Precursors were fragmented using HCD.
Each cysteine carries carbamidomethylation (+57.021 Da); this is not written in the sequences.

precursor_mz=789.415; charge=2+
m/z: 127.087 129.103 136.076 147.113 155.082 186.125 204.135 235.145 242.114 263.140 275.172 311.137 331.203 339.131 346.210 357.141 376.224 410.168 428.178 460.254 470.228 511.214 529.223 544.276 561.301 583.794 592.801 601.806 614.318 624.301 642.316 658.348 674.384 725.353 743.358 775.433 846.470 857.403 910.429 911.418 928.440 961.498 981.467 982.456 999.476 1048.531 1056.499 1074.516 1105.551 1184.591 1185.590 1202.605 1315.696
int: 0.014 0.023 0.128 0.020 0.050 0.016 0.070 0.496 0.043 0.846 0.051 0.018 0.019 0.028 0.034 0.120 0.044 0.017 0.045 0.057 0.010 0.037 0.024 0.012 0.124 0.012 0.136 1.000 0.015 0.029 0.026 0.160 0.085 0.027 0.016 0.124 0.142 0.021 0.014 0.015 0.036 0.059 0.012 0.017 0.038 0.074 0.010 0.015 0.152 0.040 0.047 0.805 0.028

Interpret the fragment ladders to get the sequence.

For precursor m/z 789.415 and charge 2+: neutral mass 1576.815 Da.

y ions in order from the C-terminus, measured from water plus a proton (19.018):
y1 147.113: +128.095 = K
y2 204.135: +57.022 = G
y3 275.172: +71.037 = A
y4 346.210: +71.038 = A
y5 460.254: +114.044 = N
y6 561.301: +101.047 = T
y7 674.384: +113.083 = L/I
y8 775.433: +101.049 = T
y9 846.470: +71.037 = A
y10 961.498: +115.028 = maybe D
y11 1048.531: +87.033 = S
y12 1105.551: +57.020 = G
y13 1202.605: +97.054 = P
y14 1315.696: +113.091 = L/I
Interval from the last y ion to the full peptide (MH+): 262.13 = a gap that could be V + Y

Start at 1.007 (a proton) and follow the b series from the N-terminus:
b2 263.140: +262.133 = a gap that could be V + Y
b3 376.224: +113.084 = L/I

Partial sequence: <gap 262.133>LPGS<gap 115.028>ATLTNAAGK. Any L could be I.

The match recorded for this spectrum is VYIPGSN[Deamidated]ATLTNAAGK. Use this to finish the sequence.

262.133 = VY (calculated 262.132)
115.028 = N[Deamidated] (calculated 115.027)
Calculated mass 1576.810 Da; observed 1576.815 Da.

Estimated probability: 99%
Assignments:
mz,ion
127.087,internal PG-CO
129.103,y1-H2O
136.076,Y immonium
147.113,y1
155.082,internal PG
186.125,y2-H2O
204.135,y2
235.145,a2
242.114,internal PGS
263.140,b2
275.172,y3
346.210,y4
357.141,internal PGSN[Deamidated]
376.224,b3
428.178,internal PGSN[Deamidated]A
460.254,y5
529.223,internal PGSN[Deamidated]AT
544.276,y6-NH3
561.301,y6
592.801,y13-H2O^2+
601.806,y13^2+
658.348,y14^2+
674.384,y7
775.433,y8
846.470,y9
961.498,y10
1048.531,y11
1105.551,y12
1184.591,y13-H2O
1185.590,y13-H2O iso1
1202.605,y13
1315.696,y14